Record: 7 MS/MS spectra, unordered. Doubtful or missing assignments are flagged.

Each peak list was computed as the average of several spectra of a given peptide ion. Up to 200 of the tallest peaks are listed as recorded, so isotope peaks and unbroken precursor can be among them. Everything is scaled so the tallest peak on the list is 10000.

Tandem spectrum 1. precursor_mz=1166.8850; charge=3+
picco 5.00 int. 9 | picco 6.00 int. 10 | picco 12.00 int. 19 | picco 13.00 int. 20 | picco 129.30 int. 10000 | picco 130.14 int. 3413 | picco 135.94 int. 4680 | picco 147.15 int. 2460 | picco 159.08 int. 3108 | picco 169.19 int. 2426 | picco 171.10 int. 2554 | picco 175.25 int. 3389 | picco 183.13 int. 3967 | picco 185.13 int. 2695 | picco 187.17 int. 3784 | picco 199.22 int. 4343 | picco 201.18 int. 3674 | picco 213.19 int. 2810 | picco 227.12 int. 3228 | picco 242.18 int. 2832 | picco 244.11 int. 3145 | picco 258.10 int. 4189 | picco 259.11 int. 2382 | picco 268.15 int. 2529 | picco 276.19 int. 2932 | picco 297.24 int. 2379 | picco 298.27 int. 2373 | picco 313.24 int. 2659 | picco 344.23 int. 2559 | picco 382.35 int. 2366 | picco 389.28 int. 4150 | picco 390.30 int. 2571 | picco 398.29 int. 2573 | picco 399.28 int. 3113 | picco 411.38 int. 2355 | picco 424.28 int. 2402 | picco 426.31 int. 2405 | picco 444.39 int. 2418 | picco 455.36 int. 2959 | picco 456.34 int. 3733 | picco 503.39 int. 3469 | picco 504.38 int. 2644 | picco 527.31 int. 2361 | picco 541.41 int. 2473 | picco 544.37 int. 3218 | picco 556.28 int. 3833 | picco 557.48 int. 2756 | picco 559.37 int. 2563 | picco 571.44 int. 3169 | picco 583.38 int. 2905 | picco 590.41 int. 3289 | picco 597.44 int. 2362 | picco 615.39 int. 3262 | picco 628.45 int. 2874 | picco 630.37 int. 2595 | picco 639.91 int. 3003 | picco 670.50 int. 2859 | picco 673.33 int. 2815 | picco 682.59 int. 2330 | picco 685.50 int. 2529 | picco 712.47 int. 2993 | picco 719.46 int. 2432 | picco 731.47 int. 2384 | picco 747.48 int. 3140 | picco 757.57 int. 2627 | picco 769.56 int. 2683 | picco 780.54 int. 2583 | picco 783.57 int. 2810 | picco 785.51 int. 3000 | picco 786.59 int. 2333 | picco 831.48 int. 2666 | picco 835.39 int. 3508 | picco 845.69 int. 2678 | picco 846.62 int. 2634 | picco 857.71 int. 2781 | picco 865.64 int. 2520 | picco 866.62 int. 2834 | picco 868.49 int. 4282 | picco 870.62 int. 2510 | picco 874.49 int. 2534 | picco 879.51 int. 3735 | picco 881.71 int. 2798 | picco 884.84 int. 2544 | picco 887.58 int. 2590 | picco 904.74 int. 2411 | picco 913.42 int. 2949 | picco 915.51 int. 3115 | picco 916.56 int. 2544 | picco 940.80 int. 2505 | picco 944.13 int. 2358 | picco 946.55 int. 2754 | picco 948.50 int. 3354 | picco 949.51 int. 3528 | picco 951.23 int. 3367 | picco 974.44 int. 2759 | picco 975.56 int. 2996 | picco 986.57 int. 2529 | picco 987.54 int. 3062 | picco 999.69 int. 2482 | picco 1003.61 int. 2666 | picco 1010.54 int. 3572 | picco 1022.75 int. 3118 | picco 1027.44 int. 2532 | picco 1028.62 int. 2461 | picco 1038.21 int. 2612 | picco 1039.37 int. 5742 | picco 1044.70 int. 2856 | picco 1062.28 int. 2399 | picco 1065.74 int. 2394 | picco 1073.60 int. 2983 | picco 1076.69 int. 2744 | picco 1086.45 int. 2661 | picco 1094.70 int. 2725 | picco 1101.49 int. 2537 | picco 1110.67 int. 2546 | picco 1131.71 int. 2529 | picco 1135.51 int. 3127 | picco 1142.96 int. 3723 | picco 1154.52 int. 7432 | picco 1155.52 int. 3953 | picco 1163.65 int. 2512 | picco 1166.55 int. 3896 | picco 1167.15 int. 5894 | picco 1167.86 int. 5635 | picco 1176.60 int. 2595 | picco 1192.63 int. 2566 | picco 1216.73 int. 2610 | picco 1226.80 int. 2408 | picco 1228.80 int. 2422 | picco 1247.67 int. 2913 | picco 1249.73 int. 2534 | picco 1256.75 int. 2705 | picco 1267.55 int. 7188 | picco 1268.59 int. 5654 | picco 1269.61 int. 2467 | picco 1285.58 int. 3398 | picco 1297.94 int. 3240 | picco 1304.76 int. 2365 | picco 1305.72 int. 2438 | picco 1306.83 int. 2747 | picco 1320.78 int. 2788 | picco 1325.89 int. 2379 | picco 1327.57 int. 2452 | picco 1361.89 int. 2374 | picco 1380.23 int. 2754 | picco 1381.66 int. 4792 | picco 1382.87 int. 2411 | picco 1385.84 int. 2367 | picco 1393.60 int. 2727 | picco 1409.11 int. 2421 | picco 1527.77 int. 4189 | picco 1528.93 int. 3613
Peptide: TSSKPGLNYPDLEEQALQFILDC[+57.0215]C[+57.0215]ESNIEK
Estimated confidence: high
Labelled peaks: 135.94 Y immonium, 147.15 y1+, 171.10 b2-H2O+, 276.19 y2+ or b3+, 389.28 y3+, 503.39 y4+, 590.41 y5+, 719.46 y6+, 785.51 b8+, 879.51 y7+, 948.50 b9+, 986.57 b18++, 1039.37 y8+, 1154.52 y9+, 1155.52 y9+ isotope, 1267.55 y10+, 1268.59 y10+ isotope, 1527.77 y12+, 1528.93 y12+ isotope

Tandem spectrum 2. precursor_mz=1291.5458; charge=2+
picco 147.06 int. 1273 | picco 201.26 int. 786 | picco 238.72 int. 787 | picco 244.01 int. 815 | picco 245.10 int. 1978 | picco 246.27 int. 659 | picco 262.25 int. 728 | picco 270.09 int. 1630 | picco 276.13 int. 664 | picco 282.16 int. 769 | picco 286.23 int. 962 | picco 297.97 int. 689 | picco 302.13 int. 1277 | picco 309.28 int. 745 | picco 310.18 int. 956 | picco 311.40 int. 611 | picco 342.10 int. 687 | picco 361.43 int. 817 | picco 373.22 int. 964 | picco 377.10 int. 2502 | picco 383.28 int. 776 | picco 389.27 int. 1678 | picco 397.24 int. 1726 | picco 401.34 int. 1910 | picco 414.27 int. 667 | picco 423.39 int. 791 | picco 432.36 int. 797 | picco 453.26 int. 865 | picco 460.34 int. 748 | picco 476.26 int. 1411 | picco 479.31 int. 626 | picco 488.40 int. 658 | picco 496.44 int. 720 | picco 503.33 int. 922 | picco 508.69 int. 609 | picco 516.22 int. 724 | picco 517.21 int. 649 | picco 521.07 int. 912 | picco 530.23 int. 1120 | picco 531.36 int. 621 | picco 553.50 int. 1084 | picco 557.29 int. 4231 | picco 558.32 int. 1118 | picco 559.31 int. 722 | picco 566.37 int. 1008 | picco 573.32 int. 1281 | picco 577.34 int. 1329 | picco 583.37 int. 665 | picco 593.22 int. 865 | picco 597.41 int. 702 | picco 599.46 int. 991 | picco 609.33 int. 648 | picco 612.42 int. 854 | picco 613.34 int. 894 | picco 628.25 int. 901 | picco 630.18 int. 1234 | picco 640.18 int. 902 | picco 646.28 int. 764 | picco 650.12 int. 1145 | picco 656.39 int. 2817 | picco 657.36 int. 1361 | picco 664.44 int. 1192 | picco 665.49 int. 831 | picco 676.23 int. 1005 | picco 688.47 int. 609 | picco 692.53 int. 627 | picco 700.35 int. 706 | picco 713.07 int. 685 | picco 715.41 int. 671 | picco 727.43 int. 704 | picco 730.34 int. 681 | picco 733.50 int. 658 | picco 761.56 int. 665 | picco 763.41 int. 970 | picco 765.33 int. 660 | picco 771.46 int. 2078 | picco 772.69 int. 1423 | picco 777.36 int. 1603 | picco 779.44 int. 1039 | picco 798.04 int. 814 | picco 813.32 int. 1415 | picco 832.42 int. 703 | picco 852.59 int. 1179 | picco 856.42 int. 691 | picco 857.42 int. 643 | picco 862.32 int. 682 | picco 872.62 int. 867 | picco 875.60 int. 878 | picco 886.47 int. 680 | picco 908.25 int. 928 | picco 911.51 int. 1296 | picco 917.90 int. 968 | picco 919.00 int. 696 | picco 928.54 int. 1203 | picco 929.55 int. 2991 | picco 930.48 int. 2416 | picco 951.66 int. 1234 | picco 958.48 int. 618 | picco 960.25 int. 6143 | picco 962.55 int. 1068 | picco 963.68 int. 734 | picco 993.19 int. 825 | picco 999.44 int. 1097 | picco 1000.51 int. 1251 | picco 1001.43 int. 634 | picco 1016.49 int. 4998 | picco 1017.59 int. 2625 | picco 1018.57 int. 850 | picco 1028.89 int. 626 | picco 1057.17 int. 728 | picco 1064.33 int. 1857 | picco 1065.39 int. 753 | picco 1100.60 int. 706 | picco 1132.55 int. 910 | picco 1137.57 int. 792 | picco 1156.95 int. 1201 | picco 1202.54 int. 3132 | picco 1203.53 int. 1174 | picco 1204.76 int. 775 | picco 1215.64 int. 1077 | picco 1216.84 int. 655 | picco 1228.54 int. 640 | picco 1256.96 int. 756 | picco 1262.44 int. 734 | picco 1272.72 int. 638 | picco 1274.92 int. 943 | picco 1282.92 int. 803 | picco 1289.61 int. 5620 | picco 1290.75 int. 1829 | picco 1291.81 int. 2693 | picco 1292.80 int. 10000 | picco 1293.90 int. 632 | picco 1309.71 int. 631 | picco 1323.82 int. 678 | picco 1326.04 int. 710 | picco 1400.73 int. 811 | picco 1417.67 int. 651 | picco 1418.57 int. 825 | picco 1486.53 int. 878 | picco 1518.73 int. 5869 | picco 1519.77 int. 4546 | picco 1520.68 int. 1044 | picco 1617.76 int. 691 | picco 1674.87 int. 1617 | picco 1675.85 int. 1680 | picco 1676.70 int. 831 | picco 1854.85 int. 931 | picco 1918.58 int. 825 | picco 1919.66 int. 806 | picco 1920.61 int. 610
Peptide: STVTC[+57.0215]DPM[+15.9949]GVTQSWSGTDVC[+57.0215]SYK
Estimated confidence: very high
Labelled peaks: 147.06 y1+, 310.18 y2+, 389.27 b4+, 397.24 y3+, 557.29 y4+, 558.32 y4+ isotope, 646.28 b6-H2O+, 656.39 y5+, 657.36 y5+ isotope, 664.44 b6+, 771.46 y6+, 911.51 y16++ or y8-H2O+, 929.55 y8+, 960.25 y17++, 999.44 y9-NH3+, 1016.49 y9+, 1064.33 b10+, 1065.39 b10+ isotope, 1202.54 y10+, 1203.53 y10+ isotope, 1417.67 y12+, 1518.73 y13+, 1519.77 y13+ isotope, 1617.76 y14+, 1674.87 y15+, 1675.85 y15+ isotope

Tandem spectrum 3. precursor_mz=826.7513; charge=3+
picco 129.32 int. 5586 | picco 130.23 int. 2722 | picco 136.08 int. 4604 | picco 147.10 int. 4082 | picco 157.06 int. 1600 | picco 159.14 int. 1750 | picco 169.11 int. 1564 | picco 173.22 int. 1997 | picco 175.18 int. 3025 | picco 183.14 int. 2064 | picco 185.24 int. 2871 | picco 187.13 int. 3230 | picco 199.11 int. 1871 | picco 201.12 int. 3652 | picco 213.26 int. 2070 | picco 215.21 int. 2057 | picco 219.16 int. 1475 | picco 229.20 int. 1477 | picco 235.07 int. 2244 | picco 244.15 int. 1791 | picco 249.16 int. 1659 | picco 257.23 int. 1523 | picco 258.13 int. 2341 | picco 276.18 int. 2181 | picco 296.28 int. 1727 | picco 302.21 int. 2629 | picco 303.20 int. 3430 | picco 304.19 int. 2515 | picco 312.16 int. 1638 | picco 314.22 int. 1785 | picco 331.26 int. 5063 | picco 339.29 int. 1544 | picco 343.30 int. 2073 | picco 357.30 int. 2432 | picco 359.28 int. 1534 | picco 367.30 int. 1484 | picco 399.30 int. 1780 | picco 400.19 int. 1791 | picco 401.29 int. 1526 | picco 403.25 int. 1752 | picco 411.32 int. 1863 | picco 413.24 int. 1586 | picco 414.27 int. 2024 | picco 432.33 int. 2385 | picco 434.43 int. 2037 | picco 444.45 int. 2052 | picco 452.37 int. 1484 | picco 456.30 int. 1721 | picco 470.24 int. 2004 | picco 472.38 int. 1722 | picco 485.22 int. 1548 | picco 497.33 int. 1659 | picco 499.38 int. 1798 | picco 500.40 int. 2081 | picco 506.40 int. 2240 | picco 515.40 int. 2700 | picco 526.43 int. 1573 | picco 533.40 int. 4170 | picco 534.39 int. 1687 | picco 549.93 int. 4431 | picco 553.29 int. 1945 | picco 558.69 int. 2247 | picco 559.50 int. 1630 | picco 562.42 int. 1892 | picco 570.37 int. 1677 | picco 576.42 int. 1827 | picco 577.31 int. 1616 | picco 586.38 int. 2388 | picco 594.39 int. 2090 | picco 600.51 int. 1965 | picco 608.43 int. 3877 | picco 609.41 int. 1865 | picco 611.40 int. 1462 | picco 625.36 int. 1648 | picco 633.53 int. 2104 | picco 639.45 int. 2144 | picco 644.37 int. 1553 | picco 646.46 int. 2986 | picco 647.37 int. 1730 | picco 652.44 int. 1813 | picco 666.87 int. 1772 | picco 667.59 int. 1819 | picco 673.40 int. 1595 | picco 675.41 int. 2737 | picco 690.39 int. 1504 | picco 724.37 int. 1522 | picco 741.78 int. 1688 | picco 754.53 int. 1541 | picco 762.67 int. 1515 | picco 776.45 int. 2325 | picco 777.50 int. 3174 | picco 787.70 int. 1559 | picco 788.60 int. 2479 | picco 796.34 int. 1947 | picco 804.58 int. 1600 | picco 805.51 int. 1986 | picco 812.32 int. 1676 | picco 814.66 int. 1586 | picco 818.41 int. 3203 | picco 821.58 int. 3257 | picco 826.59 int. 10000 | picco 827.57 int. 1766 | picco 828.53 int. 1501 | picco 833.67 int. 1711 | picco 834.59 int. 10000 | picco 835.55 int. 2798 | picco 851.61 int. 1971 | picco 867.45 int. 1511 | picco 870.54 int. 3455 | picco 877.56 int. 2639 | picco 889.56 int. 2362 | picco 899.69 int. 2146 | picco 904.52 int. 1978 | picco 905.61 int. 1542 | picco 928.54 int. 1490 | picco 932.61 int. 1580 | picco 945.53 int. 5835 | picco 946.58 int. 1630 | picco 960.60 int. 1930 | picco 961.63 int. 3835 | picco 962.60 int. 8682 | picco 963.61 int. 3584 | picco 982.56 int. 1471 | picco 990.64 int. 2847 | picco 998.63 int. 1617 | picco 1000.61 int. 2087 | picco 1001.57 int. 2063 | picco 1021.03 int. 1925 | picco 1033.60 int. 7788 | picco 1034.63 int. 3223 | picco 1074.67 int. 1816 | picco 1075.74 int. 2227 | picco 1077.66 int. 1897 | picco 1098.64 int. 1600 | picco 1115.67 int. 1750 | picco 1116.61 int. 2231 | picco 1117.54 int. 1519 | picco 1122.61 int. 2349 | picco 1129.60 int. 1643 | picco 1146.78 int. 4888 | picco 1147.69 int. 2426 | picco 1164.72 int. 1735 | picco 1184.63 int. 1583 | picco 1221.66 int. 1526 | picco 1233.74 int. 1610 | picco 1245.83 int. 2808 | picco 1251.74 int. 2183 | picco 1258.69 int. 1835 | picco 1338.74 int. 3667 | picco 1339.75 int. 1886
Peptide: TNDLAGDGTTTSVVLAQGMITEGVK
Estimated confidence: very high
Labelled peaks: 147.10 y1+, 229.20 y2-NH3+, 303.20 y3+ or a3+, 314.22 b3-NH3+, 331.26 b3+, 432.33 y4+, 497.33 b5-H2O+, 515.40 b5+ or y5-H2O+, 533.40 y5+, 534.39 y5+ isotope, 608.43 b13-H2O++, 646.46 y6+, 666.87 b14++, 777.50 y7+, 834.59 y8+, 835.55 y8+ isotope, 851.61 b18++, 928.54 b10-H2O+, 962.60 y9+, 963.61 y9+ isotope, 982.56 y20++, 1033.60 y10+, 1034.63 y10+ isotope, 1074.67 y22++, 1146.78 y11+, 1147.69 y11+ isotope, 1233.74 b13+, 1245.83 y12+

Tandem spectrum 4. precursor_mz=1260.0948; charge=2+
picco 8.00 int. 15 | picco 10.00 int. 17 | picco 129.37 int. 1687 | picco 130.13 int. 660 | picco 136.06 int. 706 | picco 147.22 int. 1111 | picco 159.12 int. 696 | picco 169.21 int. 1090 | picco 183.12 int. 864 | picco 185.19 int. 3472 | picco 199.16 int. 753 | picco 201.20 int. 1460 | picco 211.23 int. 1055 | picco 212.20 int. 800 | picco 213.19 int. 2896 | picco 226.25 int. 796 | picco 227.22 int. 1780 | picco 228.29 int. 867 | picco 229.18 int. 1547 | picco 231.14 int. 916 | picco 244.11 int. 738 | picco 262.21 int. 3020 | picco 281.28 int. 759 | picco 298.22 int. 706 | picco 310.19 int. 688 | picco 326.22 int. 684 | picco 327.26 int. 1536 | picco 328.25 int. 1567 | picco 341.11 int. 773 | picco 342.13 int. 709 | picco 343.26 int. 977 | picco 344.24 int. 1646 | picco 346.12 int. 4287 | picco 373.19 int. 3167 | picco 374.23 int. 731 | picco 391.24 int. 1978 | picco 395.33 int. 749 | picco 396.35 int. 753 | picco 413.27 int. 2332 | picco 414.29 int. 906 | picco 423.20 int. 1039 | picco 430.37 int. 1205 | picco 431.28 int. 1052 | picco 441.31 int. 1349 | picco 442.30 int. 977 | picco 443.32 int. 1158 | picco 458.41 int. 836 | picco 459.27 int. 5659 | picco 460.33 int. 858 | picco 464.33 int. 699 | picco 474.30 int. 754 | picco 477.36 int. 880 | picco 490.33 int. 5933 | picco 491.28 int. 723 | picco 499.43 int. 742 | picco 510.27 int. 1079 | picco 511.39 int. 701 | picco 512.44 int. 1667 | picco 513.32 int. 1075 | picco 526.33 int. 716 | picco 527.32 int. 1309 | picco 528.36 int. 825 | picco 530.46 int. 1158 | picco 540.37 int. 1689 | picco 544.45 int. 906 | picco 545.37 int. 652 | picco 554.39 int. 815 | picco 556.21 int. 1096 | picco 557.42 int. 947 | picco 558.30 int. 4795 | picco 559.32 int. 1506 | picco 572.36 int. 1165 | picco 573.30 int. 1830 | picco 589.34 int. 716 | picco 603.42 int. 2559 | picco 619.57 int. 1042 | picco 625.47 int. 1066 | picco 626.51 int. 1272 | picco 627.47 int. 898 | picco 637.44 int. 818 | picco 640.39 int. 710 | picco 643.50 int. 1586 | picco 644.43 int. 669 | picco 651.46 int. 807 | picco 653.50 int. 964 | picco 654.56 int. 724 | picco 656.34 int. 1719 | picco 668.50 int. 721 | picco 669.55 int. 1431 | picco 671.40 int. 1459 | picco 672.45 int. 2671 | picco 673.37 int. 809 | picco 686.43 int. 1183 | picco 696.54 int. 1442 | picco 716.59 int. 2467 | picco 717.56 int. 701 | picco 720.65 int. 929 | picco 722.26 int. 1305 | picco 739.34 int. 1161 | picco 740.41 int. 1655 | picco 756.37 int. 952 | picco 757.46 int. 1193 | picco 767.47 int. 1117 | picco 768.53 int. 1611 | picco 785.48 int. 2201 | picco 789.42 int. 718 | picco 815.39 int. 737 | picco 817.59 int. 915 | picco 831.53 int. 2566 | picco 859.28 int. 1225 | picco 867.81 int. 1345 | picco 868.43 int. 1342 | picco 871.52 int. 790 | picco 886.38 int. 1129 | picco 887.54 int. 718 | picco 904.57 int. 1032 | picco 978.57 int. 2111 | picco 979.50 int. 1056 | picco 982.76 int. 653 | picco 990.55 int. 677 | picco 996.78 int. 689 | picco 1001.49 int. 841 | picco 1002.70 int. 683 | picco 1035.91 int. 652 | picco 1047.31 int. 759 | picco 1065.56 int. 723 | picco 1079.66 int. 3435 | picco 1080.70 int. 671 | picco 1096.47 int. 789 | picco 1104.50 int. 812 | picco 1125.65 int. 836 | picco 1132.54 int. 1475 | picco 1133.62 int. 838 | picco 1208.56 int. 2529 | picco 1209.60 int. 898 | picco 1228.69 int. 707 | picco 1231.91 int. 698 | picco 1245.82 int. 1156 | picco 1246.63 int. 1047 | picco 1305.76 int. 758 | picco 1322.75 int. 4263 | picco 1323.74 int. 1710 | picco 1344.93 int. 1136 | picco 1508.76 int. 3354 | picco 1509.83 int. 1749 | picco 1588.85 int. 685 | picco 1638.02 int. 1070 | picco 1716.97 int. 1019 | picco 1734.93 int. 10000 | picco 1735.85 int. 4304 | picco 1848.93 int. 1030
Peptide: VIDDDLNPEWNETFDLIVEDK
Estimated confidence: very high
Labelled peaks: 147.22 y1+, 159.12 W immonium, 185.19 a2+, 213.19 b2+, 244.11 y2-H2O+, 262.21 y2+, 310.19 b3-H2O+, 328.25 b3+, 391.24 y3+, 443.32 b4+, 490.33 y4+, 491.28 y4+ isotope, 540.37 b5-H2O+, 558.30 b5+, 559.32 b5+ isotope, 603.42 y5+, 643.50 a6+, 671.40 b6+, 716.59 y6+, 717.56 y6+ isotope, 757.46 a7+, 767.47 b7-H2O+, 785.48 b7+, 831.53 y7+, 978.57 y8+, 979.50 y8+ isotope, 1079.66 y9+, 1080.70 y9+ isotope, 1208.56 y10+, 1209.60 y10+ isotope, 1305.76 y11-NH3+, 1322.75 y11+, 1323.74 y11+ isotope, 1508.76 y12+, 1509.83 y12+ isotope, 1734.93 y14+, 1735.85 y14+ isotope, 1848.93 y15+

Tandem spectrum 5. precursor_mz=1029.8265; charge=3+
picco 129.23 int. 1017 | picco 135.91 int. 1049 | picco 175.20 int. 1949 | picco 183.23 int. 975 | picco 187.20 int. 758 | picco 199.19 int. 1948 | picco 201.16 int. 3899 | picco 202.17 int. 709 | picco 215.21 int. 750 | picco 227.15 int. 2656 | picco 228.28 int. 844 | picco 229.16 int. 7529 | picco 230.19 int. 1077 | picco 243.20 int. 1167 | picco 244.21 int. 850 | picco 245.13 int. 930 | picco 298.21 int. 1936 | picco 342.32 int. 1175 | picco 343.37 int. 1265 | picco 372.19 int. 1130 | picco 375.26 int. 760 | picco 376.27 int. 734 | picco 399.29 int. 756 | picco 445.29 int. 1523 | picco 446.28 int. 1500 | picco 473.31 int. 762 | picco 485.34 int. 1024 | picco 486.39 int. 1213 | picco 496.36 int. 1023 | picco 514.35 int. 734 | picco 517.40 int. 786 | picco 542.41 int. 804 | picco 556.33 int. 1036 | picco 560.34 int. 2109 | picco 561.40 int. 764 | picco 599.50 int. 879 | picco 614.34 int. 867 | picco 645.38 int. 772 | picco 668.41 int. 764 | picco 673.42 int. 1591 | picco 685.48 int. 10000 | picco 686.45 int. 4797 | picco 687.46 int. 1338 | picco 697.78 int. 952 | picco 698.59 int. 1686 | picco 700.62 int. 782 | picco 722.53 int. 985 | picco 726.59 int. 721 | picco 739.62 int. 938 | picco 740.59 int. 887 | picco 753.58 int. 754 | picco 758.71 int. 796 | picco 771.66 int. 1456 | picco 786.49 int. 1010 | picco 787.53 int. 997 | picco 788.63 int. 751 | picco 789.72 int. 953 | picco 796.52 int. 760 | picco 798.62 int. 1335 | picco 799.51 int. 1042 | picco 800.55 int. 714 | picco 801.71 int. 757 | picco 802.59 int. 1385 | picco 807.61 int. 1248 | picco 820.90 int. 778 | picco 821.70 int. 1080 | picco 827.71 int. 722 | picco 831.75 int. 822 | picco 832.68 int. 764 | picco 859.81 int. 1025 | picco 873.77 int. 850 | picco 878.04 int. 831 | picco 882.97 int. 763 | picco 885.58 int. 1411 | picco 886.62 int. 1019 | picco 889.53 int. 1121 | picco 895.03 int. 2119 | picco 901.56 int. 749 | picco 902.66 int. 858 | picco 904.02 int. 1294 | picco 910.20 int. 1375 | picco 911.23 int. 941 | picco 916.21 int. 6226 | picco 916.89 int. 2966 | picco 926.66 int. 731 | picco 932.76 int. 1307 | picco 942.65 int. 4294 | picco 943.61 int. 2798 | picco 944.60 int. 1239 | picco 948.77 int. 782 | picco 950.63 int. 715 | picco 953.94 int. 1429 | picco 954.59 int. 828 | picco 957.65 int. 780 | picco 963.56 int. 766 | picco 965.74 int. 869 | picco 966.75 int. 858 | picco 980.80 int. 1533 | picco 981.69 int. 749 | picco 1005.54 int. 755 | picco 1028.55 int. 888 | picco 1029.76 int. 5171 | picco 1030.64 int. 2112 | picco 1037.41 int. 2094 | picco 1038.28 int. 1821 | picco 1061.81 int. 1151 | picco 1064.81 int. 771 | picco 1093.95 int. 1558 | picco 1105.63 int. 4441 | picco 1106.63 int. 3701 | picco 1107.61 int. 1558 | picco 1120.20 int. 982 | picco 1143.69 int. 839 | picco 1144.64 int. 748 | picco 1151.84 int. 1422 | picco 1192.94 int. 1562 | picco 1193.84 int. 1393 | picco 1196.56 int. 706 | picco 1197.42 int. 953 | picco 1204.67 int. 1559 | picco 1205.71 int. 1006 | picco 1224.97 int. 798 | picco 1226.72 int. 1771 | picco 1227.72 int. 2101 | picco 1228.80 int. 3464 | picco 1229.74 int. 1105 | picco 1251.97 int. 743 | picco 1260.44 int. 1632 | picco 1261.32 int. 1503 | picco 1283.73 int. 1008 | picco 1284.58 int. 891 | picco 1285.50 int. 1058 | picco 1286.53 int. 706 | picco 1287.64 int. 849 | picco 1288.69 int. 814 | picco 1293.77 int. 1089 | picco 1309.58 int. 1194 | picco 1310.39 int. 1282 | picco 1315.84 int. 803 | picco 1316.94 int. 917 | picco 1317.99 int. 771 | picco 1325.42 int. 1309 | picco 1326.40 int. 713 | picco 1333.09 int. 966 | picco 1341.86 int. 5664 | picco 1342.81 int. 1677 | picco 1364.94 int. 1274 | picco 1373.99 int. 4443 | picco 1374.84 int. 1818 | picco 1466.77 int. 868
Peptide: VELPEAM[+15.9949]DILEIDHN[+0.9840]M[+15.9949]VYGSIPAAAAER
Estimated confidence: very high
Labelled peaks: 175.20 y1+, 201.16 a2+, 229.16 b2+, 342.32 b3+, 343.37 y7++, 375.26 y3+, 446.28 y4+, 517.40 y5+, 668.41 y7-NH3+, 685.48 y7+, 686.45 y7+ isotope, 786.49 b7+, 798.62 y8+, 802.59 y15++ or b14-H2O++, 885.58 y9+, 886.62 y9+ isotope, 901.56 b8+, 916.21 y25+++ or y17++, 942.65 y10+ or b16++, 1105.63 y11+, 1106.63 y11+ isotope, 1151.84 y21++, 1204.67 y12+, 1205.71 y12+ isotope, 1325.42 y24++, 1373.99 y25++, 1466.77 y14+

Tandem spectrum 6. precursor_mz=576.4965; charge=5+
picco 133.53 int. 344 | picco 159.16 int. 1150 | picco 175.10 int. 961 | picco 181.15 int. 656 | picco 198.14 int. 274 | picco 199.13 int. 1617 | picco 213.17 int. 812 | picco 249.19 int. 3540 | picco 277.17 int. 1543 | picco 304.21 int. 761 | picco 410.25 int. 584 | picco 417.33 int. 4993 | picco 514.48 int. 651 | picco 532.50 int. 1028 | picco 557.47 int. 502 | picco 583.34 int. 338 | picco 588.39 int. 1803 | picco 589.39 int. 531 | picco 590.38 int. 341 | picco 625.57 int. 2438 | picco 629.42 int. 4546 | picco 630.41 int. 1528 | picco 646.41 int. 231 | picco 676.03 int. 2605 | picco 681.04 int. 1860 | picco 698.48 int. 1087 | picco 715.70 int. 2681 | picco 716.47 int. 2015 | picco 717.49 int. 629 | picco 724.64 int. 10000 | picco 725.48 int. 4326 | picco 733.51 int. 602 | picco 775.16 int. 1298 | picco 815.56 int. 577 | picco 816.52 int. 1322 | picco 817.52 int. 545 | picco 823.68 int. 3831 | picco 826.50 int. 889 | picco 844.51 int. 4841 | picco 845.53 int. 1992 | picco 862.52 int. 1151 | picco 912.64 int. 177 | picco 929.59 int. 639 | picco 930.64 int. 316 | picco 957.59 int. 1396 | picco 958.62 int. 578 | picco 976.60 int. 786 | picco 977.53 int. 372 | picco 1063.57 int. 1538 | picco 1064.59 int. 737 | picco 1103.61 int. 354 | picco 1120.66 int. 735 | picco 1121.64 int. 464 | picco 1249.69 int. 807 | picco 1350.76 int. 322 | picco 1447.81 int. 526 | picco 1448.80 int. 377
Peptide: RFLPDSQIYIPTPTWSNHHNIWR
Estimated confidence: very high
Labelled peaks: 159.16 W immonium, 175.10 y1+, 181.15 y2++, 304.21 b2+, 417.33 b3+, 514.48 b4+, 532.50 y8++, 588.39 y4+, 589.39 y4+ isotope, 625.57 y9++, 629.42 b5+, 630.41 b5+ isotope, 676.03 y10++, 698.48 b6-H2O+, 724.64 y11++, 725.48 y5+, 775.16 y12++, 816.52 a7+, 823.68 y13++, 826.50 b7-H2O+, 844.51 b7+, 862.52 y6+, 929.59 a8+, 957.59 b8+, 976.60 y7+, 977.53 y7+ isotope, 1063.57 y8+, 1064.59 y8+ isotope, 1103.61 b9-NH3+, 1120.66 b9+, 1121.64 b9+ isotope, 1249.69 y9+, 1350.76 y10+, 1447.81 y11+, 1448.80 y11+ isotope

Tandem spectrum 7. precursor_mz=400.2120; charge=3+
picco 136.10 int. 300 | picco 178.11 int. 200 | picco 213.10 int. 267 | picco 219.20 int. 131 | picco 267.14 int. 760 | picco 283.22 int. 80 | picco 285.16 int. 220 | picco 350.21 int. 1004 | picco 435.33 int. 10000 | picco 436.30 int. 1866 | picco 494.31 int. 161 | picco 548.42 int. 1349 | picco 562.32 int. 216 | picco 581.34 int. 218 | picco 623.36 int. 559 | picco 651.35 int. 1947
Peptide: THEPDAIFIR
Estimated confidence: low
Labelled peaks: 350.21 b3-H2O+, 435.33 y3+, 436.30 y3+ isotope, 548.42 y4+, 562.32 b5-H2O+, 651.35 b6+

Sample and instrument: Sample: Zea mays. Fragmentation used: HCD. Fragment tolerance: 0.5 m/z.